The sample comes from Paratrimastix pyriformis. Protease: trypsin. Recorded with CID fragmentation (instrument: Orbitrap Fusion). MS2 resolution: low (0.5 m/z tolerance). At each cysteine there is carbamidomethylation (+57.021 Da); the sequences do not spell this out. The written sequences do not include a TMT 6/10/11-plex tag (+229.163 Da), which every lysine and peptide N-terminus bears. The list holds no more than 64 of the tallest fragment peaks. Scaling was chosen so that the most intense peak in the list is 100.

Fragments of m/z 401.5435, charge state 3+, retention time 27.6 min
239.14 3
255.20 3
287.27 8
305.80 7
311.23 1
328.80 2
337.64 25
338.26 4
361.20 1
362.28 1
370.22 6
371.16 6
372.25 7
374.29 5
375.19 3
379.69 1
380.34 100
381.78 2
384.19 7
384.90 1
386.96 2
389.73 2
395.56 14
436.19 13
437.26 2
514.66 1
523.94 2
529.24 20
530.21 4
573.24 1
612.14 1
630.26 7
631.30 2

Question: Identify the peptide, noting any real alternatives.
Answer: {"GIETHGM[+15.9949]GR": "near certain, 99%"}

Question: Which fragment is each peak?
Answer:
  287.27 y5^2 or b1
  337.64 y6^2
  372.25 a2
  384.19 b5^2
  395.56 prec-H2O^3
  436.19 y4
  437.26 y4 iso1
  529.24 b3
  530.21 b3 iso1
  630.26 b4
  631.30 b4 iso1

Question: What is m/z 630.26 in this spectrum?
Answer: Peak m/z 630.26 -> b4: the first 4 residues (GIET), charge 1+.